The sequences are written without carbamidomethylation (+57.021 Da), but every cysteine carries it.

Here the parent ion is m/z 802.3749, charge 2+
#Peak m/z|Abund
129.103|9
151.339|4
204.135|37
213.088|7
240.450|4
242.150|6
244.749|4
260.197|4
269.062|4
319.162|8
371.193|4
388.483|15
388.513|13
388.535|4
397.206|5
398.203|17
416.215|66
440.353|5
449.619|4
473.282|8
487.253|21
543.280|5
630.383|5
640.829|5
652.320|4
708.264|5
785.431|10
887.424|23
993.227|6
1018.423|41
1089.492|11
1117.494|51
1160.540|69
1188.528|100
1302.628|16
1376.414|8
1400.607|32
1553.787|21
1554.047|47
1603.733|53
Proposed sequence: WDGRTDTGEVAPDGK - confident, 99%
Theoretical neutral mass: 1602.7274 Da
Error: +4.9 ppm
Explained intensity: 71%
Cleavages seen: 6 of 14
Stretches of unproven order: W1-D2, G3-E9, G14-K15
Explained peaks: 204.135: y2, 319.162: y3, 416.215: y4, 487.253: y5, 1302.628: y13, 1018.423: b9, 1117.494: b10, 1188.528: b11, 1400.607: b13, 129.103: y1-H2O, 398.203: y4-H2O, 1089.492: a10, 1160.540: a11, 1603.733: parent, 213.088: internal-PD, 397.206: internal-EVAP

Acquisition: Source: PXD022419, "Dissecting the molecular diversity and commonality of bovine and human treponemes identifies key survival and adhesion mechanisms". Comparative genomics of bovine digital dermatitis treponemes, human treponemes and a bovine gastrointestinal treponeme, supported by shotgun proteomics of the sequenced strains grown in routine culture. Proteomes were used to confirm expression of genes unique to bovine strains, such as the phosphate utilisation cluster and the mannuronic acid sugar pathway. Sample conditions: organism: Treponema phagedenis; material: cell pellet. The enzyme used for digestion was trypsin. Instrument | Q Exactive.